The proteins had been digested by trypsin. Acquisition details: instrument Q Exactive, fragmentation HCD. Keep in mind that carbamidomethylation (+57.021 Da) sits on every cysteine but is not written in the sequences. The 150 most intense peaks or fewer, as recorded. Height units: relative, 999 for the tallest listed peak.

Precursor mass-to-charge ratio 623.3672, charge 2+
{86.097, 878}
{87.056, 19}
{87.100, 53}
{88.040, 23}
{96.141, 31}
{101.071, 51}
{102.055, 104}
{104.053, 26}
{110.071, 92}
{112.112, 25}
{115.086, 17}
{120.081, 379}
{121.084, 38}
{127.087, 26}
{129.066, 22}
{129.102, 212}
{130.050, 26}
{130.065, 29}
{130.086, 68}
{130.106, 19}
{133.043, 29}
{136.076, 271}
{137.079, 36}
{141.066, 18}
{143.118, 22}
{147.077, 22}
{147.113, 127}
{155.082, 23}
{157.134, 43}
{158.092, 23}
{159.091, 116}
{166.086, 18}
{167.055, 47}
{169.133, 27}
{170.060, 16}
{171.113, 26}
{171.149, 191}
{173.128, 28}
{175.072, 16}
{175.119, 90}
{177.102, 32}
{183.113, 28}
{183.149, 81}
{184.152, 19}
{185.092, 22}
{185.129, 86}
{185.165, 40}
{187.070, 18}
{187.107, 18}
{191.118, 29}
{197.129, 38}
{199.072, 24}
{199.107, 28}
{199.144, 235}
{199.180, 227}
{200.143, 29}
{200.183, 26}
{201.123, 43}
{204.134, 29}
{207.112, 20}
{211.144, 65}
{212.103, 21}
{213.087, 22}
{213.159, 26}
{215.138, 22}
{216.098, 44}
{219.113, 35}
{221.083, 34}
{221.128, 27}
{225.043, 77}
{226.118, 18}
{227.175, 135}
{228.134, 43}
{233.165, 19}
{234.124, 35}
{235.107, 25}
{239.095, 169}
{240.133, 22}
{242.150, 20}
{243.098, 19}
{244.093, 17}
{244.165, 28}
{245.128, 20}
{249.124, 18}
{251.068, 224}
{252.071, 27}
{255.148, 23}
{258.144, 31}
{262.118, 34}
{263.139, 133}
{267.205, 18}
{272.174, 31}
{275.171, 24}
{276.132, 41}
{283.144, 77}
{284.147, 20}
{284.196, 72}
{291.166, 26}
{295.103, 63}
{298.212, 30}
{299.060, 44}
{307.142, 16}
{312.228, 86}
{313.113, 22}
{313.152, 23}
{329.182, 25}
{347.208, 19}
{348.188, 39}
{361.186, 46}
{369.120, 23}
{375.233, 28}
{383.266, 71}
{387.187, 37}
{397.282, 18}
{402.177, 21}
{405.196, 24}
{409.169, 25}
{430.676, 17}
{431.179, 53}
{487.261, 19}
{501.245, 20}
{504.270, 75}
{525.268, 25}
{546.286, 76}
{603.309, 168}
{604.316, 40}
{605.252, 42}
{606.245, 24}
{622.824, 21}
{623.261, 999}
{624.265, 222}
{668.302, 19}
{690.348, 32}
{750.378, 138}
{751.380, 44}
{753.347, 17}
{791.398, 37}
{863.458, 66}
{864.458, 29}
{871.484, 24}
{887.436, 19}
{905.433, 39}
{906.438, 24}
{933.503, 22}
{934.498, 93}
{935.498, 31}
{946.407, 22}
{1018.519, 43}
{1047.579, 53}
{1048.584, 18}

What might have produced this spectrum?
VVIALFGPTGSGK
Posterior probability: 99%

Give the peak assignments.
{"86.097": "imm(L/I)", "120.081": "imm(F)", "199.144": "b2", "129.102": "y1-H2O", "171.149": "a2", "603.309": "y7", "750.378": "y8", "147.113": "y1", "934.498": "y10", "312.228": "b3", "546.286": "y6", "284.196": "internal VIA", "383.266": "b4", "130.086": "y1-NH3", "863.458": "y9", "1047.579": "y11", "87.100": "imm(L/I) iso1", "751.380": "y8 iso1", "604.316": "y7 iso1", "348.188": "y4", "121.084": "imm(F) iso1", "935.498": "y10 iso1", "298.212": "internal IAL", "864.458": "y9 iso1", "204.134": "y2", "291.166": "y3", "313.152": "internal GPTG", "187.107": "y2-NH3", "1048.584": "y11 iso1", "397.282": "internal VIAL"}

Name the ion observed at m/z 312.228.
It is b3 at m/z 312.228: the first 3 residues (VVI), charge 1+.